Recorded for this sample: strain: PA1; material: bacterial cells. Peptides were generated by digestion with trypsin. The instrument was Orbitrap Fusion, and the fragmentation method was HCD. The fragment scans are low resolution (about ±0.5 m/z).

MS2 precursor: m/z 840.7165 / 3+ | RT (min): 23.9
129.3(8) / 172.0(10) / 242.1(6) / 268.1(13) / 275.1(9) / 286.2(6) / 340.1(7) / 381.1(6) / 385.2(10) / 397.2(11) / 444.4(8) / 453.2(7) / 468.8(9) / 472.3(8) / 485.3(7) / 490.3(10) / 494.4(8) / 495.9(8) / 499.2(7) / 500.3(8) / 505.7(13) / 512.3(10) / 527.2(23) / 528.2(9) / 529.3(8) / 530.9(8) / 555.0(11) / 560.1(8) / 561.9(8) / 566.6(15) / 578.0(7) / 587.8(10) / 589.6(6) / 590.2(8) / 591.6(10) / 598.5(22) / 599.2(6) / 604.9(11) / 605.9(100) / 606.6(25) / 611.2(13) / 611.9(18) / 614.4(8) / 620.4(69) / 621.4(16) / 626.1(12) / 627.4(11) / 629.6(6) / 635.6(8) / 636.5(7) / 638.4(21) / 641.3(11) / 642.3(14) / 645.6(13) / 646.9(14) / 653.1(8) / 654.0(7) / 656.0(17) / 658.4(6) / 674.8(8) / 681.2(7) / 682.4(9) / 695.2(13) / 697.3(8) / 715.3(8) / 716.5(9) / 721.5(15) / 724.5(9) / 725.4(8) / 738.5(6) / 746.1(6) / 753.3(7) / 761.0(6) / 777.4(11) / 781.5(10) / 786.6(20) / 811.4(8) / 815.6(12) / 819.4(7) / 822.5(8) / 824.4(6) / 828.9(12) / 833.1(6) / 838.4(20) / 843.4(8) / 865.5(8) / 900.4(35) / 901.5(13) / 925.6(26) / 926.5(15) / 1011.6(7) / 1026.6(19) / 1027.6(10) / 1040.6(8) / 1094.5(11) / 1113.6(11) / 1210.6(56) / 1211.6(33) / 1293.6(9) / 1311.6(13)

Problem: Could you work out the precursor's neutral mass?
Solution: 2519.128 Da. Working: subtract the proton mass 1.00728 from the m/z, then multiply by 3.

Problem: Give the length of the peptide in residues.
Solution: The peptide is 27 residues long.

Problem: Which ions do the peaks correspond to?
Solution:
| m/z | ion |
|---|---|
| 275.1 | y3 |
| 472.3 | b4 |
| 490.3 | y5 |
| 499.2 | b10²⁺ |
| 605.9 | y13²⁺ |
| 620.4 | b13²⁺ |
| 646.9 | b14-H2O²⁺ |
| 656.0 | b14²⁺ |
| 715.3 | b6 |
| 724.5 | y7 |
| 781.5 | y8 |
| 833.1 | b18-H2O²⁺ |
| 838.4 | y9 |
| 843.4 | b8 |
| 900.4 | b9 |
| 901.5 | b9+i |
| 925.6 | y10 or b21-H2O²⁺ |
| 1026.6 | y11 |
| 1027.6 | y11+i |
| 1113.6 | y12 |
| 1210.6 | y13 |
| 1211.6 | y13+i |

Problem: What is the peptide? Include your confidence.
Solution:
#1 ADERQDAGGPANGAPSTSGGAYSQGAK 0.99

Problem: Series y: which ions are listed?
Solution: y3, y5, y7, y8, y9, y11, y12 and y13.